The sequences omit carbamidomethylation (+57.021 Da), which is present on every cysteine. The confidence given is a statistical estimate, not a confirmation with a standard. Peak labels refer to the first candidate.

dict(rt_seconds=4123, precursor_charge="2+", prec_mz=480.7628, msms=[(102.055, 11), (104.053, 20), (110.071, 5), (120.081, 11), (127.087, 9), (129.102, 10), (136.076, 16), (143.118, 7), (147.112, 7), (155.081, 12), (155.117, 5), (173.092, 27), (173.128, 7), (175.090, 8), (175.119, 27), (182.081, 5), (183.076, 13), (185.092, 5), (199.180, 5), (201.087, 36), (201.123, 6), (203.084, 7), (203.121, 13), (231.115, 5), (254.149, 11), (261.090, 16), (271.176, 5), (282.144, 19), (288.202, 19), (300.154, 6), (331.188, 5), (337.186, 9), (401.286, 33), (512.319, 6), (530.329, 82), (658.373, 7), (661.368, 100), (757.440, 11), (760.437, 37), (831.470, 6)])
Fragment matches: [(175.119, "y(1) +R"), (288.202, "y(2) +L"), (401.286, "y(3) +I"), (530.329, "y(4) +E"), (661.368, "y(5) +M"), (331.188, "y(5)++"), (760.437, "y(6) +V"), (831.470, "y(7) +A"), (201.087, "b(2) +EA"), (300.154, "b(3) +V"), (271.176, "y(2)-NH3"), (512.319, "y(4)-H2O"), (183.076, "b(2)-H2O"), (282.144, "b(3)-H2O"), (102.055, "a(1)"), (173.092, "a(2)"), (203.121, "internal-VM-CO"), (231.115, "internal-VM"), (261.090, "internal-ME"), (104.053, "imm. M")]
Best hit: EAVMEILR
Confidence: 70%
Lower-ranked matches: EAVMELLR - 30%
Mass alone cannot separate the I and L versions.

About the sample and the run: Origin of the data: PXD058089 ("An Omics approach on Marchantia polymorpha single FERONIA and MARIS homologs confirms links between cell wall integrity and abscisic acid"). Species of origin: Marchantia polymorpha. Recorded for this sample: run type: fraction series; material: thallus with rhizoids; pooled conditions: Tak-1, Tak-2, Mpfer-1, Mpmri-1; extract: strong cation exchange fractionation; fraction: SCX fraction 7. Peptides were produced with trypsin as the protease. Acquired on Q Exactive Plus with HCD.